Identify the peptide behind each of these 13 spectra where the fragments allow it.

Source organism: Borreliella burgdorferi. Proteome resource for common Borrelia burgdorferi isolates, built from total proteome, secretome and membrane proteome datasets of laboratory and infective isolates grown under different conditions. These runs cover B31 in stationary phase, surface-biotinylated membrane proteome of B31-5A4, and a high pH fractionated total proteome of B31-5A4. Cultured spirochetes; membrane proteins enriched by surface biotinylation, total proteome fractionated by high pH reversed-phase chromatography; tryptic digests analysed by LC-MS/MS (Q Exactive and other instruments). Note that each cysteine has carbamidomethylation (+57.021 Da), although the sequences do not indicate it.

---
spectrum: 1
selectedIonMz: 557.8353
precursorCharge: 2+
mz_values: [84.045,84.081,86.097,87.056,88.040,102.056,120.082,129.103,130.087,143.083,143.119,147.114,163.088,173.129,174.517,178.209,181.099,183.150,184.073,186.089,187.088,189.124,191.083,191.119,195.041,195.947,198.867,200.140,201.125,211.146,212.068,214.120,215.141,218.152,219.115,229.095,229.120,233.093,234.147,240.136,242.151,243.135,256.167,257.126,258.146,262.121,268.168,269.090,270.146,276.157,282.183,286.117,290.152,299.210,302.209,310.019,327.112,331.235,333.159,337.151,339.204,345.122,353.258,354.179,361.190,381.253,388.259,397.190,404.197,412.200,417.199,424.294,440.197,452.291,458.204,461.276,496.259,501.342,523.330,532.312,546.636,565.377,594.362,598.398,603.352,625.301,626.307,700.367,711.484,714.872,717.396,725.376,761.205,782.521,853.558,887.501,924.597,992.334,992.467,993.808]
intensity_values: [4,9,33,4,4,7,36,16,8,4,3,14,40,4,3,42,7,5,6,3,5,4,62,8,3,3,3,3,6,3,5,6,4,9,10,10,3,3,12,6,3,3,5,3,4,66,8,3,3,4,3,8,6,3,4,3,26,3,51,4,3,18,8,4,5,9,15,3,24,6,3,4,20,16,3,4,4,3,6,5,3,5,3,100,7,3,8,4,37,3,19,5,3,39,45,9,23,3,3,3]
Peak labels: 147.114 -> y1, 218.152 -> y2, 331.235 -> y3, 388.259 -> y4, 501.342 -> y5, 598.398 -> y6, 711.484 -> y7, 782.521 -> y8, 853.558 -> y9, 924.597 -> y10, 129.103 -> y1-H2O, 130.087 -> y1-NH3, 200.140 -> y2-H2O, 201.125 -> y2-NH3, 214.120 -> int(AAA), 242.151 -> int(GLA), 256.167 -> int(AAI), 268.168 -> int(PIG), 282.183 -> int(AIP), 381.253 -> int(IPIG), 452.291 -> int(PIGLA), 84.081 -> immonium K-NH3, 86.097 -> immonium L/I, 120.082 -> immonium F
Shortlist:
#1 [+42.0106]-FAAAIPIGLAK picked at isotope +1 (fairly confident)
Formula: C54H88N12O13

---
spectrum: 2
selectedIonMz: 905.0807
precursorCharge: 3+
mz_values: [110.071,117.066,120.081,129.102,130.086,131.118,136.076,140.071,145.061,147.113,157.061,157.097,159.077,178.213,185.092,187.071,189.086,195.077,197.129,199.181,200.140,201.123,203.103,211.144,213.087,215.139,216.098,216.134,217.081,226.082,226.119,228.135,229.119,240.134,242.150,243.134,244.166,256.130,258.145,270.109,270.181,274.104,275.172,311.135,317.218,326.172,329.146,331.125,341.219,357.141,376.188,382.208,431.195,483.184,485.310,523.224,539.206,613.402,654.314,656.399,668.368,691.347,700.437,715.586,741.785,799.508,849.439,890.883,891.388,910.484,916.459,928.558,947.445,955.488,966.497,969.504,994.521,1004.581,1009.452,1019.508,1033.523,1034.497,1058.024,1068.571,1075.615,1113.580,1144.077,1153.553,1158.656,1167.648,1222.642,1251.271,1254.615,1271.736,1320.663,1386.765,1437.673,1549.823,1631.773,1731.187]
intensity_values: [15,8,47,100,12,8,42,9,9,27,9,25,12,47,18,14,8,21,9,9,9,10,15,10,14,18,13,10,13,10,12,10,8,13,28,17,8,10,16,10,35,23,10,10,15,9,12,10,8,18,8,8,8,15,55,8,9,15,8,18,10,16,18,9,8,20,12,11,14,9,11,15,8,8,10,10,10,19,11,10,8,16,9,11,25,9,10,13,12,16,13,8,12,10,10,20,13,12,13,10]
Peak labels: 147.113 -> y1, 275.172 -> y2, 485.310 -> y4, 613.402 -> y5, 700.437 -> y6, 799.508 -> y7, 928.558 -> y8, 1075.615 -> y9, 1222.642 -> y10, 668.368 -> y11 2+, 916.459 -> y15 2+, 1033.523 -> y17 2+, 129.102 -> y1-H2O, 130.086 -> y1-NH3, 258.145 -> y2-NH3, 1158.656 -> y10-CH4SO, 1271.736 -> y11-CH4SO, 1386.765 -> y12-CH4SO, 1549.823 -> y13-CH4SO, 213.087 -> b2-H2O, 270.109 -> b3-H2O, 357.141 -> b4-H2O, 203.103 -> a2, 274.104 -> int(SGE), 376.188 -> int(FEV), 523.224 -> int(DLM[+15.9949]F), 120.081 -> immonium F, 136.076 -> immonium Y
Shortlist:
#1 ETGSSGEFSAM[+15.9949]YDLM[+15.9949]FEVSKPLQK (confident)
Formula: C118H181N27O42S2

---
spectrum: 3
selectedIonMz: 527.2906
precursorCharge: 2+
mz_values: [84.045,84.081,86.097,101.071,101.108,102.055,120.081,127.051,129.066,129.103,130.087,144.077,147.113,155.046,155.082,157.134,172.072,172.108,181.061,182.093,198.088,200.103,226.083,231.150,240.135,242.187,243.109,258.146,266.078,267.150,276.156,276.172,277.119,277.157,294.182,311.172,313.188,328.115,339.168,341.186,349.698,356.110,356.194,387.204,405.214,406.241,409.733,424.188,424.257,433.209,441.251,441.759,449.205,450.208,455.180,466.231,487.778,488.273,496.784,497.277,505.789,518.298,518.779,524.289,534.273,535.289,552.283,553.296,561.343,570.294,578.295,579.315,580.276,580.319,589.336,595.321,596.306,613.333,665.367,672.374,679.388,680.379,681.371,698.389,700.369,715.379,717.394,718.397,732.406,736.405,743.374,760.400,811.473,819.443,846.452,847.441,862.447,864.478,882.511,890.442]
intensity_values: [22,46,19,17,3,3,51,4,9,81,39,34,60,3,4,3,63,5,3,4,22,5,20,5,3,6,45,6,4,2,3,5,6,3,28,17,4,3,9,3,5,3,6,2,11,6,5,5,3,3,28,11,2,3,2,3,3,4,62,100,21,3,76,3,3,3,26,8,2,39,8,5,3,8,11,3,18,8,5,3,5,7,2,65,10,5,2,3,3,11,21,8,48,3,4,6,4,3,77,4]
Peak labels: 147.113 -> y1, 294.182 -> y2, 441.251 -> y3, 570.294 -> y4, 698.389 -> y5, 349.698 -> y5 2+, 811.473 -> y6, 406.241 -> y6 2+, 882.511 -> y7, 441.759 -> y7 2+, 129.103 -> y1-H2O, 130.087 -> y1-NH3, 276.172 -> y2-H2O, 277.157 -> y2-NH3, 552.283 -> y4-H2O, 680.379 -> y5-H2O, 341.186 -> y5-NH3 2+, 240.135 -> int(KE-H2O), 242.187 -> int(LK), 258.146 -> int(KE), 277.119 -> int(EF), 387.204 -> int(KEF-H2O), 405.214 -> int(KEF), 424.188 -> int(EFF), 518.298 -> int(LKEF), 84.045 -> immonium E-H2O, 84.081 -> immonium K-NH3, 86.097 -> immonium L/I, 101.108 -> immonium K, 102.055 -> immonium E, 120.081 -> immonium F, 553.296 -> y4-H2O iso1, 681.371 -> y5-H2O iso1
Shortlist:
#1 [+42.0106]-Q[+0.9840]ALKEFFK (fairly confident)
Formula: C51H76N10O14

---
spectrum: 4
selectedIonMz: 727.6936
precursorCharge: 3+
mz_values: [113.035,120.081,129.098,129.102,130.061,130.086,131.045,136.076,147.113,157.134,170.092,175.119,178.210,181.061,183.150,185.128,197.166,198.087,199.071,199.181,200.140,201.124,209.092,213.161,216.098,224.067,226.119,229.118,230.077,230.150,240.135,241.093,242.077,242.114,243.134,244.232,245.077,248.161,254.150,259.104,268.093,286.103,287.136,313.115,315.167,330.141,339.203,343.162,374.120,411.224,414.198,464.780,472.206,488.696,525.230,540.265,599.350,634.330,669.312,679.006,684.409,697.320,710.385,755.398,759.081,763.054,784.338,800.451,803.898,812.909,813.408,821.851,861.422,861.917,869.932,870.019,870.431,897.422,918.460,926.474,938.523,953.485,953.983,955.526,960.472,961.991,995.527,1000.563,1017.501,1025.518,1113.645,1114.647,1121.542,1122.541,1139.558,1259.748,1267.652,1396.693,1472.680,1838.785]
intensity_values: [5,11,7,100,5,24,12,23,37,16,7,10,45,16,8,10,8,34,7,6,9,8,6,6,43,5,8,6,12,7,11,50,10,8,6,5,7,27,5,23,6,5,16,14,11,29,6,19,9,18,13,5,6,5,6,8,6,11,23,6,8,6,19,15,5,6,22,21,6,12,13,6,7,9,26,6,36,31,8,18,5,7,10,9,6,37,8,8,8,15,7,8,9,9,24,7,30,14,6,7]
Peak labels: 147.113 -> y1, 248.161 -> y2, 411.224 -> y3, 540.265 -> y4, 669.312 -> y5, 784.338 -> y6, 897.422 -> y7, 1025.518 -> y8, 1139.558 -> y9, 1267.652 -> y10, 634.330 -> y10 2+, 1396.693 -> y11, 755.398 -> y12 2+, 812.909 -> y13 2+, 869.932 -> y14 2+, 926.474 -> y15 2+, 961.991 -> y16 2+, 129.102 -> y1-H2O, 130.086 -> y1-NH3, 230.150 -> y2-H2O, 1121.542 -> y9-H2O, 1122.541 -> y9-NH3, 803.898 -> y13-H2O 2+, 861.422 -> y14-NH3 2+, 953.485 -> y16-NH3 2+, 1017.501 -> y17-H2O 2+, 343.162 -> int(LND), 374.120 -> int(DEE), 414.198 -> int(ALND), 472.206 -> int(NDLE), 136.076 -> immonium Y, 813.408 -> y13 2+ iso1, 861.917 -> y14-NH3 2+ iso1, 870.431 -> y14 2+ iso1, 953.983 -> y16-NH3 2+ iso1
Shortlist:
#1 [+42.0106]-SQ[+0.9840]ALNDLEKNKLDEEYTK (fairly confident)
#2 [+42.0106]-SQALNDLEKNKLDEEYTK picked at isotope +1 (doubtful)
Formula: C93H149N23O37

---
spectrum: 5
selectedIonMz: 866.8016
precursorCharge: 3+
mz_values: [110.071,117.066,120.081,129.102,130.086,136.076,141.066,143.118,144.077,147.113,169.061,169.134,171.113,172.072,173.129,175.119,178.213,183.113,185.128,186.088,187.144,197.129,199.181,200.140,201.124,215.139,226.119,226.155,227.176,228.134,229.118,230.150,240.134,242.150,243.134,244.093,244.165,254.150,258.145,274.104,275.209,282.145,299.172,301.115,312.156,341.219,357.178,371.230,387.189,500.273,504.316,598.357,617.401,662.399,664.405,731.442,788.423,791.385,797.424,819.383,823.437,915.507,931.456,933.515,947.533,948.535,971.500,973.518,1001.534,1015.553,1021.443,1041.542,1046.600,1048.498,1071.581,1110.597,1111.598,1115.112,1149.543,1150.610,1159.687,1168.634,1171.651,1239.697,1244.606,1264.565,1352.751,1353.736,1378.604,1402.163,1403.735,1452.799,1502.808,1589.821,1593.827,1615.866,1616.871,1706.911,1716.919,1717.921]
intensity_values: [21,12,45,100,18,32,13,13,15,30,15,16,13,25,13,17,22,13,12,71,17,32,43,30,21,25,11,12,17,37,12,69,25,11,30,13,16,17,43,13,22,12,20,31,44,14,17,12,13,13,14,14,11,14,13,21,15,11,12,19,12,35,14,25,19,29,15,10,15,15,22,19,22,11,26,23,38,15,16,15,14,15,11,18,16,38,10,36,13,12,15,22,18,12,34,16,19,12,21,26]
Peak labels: none made
Shortlist: unidentified

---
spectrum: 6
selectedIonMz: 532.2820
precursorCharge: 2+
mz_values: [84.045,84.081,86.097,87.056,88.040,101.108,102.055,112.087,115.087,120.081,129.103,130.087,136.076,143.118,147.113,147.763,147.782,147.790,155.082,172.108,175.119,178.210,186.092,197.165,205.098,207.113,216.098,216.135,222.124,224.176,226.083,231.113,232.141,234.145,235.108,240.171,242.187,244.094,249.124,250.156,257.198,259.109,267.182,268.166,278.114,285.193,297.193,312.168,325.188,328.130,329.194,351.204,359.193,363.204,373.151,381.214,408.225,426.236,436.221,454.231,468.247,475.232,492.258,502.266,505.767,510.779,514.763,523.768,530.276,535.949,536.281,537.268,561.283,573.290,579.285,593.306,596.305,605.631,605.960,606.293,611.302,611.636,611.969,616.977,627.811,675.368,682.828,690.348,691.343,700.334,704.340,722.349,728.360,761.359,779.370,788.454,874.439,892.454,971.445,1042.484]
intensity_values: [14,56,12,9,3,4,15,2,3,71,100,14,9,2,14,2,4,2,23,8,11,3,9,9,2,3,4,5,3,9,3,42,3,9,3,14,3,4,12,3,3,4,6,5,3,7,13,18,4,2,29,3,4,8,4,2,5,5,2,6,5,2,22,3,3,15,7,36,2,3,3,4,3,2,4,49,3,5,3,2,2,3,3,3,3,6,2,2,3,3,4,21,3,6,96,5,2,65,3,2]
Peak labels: none made
Shortlist: unidentified

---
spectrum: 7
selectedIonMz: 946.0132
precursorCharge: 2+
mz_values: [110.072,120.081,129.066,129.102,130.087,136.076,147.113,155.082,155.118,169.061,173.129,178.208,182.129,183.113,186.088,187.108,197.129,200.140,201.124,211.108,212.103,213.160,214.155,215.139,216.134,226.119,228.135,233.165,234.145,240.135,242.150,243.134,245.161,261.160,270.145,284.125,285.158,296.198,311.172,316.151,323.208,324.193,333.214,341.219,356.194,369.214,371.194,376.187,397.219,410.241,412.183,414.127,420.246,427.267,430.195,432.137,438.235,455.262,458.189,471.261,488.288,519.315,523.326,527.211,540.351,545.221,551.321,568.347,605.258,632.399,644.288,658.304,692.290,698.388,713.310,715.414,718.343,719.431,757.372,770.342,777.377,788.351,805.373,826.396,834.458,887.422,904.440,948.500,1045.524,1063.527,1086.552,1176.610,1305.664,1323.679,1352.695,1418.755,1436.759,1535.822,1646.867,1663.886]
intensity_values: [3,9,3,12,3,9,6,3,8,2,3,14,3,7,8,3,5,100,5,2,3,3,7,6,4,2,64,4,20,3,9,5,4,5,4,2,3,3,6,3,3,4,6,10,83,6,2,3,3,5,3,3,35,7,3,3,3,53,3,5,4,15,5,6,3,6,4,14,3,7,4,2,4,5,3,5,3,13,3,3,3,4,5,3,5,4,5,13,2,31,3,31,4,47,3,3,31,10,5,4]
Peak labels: none made
Shortlist: none found

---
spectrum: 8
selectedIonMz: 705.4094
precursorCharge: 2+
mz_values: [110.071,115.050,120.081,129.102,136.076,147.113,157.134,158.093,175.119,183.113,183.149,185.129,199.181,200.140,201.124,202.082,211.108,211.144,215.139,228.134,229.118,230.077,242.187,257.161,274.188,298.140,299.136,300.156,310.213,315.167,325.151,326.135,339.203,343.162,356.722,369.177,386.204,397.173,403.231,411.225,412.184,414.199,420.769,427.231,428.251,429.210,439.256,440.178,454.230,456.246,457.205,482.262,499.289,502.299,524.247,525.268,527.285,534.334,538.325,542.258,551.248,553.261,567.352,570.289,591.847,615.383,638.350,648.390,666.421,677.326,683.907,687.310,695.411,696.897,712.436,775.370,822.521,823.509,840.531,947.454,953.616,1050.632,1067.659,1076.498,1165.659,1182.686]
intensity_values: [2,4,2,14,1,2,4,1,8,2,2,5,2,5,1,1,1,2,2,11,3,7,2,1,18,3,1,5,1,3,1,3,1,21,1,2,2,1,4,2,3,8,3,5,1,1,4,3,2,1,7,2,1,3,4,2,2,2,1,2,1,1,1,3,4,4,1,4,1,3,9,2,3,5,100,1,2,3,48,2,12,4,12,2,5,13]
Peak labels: 175.119 -> y1, 274.188 -> y2, 403.231 -> y3, 502.299 -> y4, 615.383 -> y5, 712.436 -> y6, 356.722 -> y6 2+, 840.531 -> y7, 420.769 -> y7 2+, 953.616 -> y8, 1067.659 -> y9, 534.334 -> y9 2+, 1182.686 -> y10, 591.847 -> y10 2+, 648.390 -> y11 2+, 158.093 -> y1-NH3, 257.161 -> y2-NH3, 386.204 -> y3-NH3, 695.411 -> y6-NH3, 822.521 -> y7-H2O, 823.509 -> y7-NH3, 1050.632 -> y9-NH3, 1165.659 -> y10-NH3, 183.149 -> int(PL-CO), 200.140 -> int(NI-CO), 201.124 -> int(LD-CO), 202.082 -> int(DN-CO), 211.144 -> int(PL), 228.134 -> int(NI), 229.118 -> int(LD), 230.077 -> int(DN), 242.187 -> int(IK), 310.213 -> int(PLV), 343.162 -> int(LDN), 439.256 -> int(PLVE), 456.246 -> int(LDNI), 538.325 -> int(PLVEV)
Shortlist:
#1 [+42.0106]-ALDNIKPLVEVR picked at isotope +1 (confident)
Formula: C63H109N17O19

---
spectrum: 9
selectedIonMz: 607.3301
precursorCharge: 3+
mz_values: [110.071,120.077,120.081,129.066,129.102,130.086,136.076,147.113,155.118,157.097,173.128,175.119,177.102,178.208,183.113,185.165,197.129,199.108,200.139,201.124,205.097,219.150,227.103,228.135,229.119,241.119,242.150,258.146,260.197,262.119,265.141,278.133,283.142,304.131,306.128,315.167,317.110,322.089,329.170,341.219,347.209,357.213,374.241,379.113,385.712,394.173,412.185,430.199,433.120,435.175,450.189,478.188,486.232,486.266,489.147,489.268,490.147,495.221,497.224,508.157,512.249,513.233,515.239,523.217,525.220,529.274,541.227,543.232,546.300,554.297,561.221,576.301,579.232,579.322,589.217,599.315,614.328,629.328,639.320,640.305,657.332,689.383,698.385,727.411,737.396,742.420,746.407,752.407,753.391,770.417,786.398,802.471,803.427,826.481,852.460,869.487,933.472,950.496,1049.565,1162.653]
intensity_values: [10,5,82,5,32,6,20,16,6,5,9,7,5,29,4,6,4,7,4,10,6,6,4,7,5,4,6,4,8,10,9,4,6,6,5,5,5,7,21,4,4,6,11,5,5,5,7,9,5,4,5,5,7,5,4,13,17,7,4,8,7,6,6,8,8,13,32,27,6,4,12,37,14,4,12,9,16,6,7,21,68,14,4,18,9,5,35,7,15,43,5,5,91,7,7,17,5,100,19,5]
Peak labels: none made
Shortlist: unidentified

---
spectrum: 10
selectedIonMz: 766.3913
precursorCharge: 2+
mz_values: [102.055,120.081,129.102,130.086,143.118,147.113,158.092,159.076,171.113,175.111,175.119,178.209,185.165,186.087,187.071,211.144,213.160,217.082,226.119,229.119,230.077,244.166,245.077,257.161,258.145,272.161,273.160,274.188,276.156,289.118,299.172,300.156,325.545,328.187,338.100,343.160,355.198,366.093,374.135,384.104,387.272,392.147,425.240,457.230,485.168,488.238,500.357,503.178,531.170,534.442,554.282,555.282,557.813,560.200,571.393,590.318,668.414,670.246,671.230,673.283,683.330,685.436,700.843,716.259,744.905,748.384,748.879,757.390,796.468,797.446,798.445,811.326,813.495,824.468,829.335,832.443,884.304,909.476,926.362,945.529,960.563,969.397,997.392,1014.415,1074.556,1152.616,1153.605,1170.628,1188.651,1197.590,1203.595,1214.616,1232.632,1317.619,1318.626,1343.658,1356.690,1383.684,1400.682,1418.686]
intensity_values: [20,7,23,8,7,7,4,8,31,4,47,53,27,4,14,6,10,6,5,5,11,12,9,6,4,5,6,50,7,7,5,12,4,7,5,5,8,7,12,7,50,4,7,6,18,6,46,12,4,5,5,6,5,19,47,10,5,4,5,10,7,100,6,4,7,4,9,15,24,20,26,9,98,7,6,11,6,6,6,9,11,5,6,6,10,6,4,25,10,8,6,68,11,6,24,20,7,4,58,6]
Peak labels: none made
Shortlist: no confident match

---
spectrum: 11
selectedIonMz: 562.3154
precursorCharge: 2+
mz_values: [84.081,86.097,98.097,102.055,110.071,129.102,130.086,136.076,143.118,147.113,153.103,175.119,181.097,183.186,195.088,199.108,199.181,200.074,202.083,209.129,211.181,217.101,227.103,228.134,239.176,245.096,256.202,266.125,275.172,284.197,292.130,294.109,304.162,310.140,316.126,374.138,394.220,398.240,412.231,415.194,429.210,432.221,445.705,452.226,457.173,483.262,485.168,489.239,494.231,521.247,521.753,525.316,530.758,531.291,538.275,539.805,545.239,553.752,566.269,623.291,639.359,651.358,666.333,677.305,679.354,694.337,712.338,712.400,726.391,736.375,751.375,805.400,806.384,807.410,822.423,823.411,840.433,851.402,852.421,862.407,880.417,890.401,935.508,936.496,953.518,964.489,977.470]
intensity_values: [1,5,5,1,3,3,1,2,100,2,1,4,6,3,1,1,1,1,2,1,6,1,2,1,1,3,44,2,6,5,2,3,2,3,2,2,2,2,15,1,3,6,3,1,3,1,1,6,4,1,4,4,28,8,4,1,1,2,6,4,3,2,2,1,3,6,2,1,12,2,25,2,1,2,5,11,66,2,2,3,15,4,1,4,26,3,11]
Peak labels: 840.433 -> y7, 953.518 -> y8, 284.197 -> b2, 822.423 -> b6, 935.508 -> b7, 805.400 -> b6-NH3, 143.118 -> a1, 256.202 -> a2, 84.081 -> immonium K-NH3, 86.097 -> immonium L/I, 136.076 -> immonium Y
Shortlist:
#1 [+42.0106]-KIPYMFIIG (confident)
Formula: C56H86N10O12S

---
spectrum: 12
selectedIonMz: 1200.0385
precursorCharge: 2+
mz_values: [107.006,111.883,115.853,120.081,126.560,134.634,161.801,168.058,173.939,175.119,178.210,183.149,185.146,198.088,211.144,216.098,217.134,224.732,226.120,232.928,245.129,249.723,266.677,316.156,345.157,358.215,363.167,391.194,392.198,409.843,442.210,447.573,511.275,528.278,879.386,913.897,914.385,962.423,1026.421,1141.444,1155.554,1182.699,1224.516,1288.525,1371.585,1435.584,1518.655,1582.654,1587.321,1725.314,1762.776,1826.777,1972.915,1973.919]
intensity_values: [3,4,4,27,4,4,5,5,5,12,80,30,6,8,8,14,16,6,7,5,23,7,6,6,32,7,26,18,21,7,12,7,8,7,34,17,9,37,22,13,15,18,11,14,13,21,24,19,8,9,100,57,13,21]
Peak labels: 175.119 -> y1, 391.194 -> y3, 879.386 -> y7, 1026.421 -> y8, 1141.444 -> y9, 1288.525 -> y10, 1435.584 -> y11, 1582.654 -> y12, 1826.777 -> y14, 913.897 -> y14 2+, 216.098 -> b2, 363.167 -> b3, 962.423 -> y8-CH4SO, 1224.516 -> y10-CH4SO, 1371.585 -> y11-CH4SO, 1518.655 -> y12-CH4SO, 1762.776 -> y14-CH4SO, 1972.915 -> y16-CH4SO, 198.088 -> b2-H2O, 345.157 -> b3-H2O, 442.210 -> b4-H2O, 358.215 -> int(FPI), 392.198 -> int(PFF), 120.081 -> immonium F, 914.385 -> y14 2+ iso1, 1973.919 -> y16-CH4SO iso1
Shortlist:
#1 QSFPIPFFFFDM[+15.9949]PEFDSER (confident)
Formula: C115H151N23O32S

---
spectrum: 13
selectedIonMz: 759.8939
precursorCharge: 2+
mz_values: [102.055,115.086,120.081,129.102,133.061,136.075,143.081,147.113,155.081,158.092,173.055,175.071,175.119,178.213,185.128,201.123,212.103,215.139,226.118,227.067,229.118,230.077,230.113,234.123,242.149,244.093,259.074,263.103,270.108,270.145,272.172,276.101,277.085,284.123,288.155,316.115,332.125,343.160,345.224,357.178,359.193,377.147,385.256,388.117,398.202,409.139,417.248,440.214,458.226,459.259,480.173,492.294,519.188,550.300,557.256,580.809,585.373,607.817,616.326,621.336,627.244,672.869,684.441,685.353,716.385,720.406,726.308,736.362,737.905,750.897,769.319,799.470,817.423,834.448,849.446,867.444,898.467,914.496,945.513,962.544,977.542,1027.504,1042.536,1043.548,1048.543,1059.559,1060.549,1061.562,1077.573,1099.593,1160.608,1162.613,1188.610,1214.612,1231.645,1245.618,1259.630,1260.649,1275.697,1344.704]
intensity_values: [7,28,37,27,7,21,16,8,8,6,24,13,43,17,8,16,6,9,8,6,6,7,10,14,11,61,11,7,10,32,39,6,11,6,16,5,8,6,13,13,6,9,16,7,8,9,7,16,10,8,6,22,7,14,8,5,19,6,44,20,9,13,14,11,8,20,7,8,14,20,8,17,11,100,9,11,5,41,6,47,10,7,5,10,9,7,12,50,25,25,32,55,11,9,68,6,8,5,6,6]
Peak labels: 175.119 -> y1, 272.172 -> y2, 385.256 -> y3, 585.373 -> y5, 684.441 -> y6, 799.470 -> y7, 914.496 -> y8, 1061.562 -> y9, 1162.613 -> y10, 1275.697 -> y11, 158.092 -> y1-NH3, 1043.548 -> y9-H2O, 102.055 -> immonium E, 120.081 -> immonium F
Shortlist:
#1 [+42.0106]-EALTFDDVSLIPR picked at isotope +1 (fairly confident)
Formula: C68H108N16O23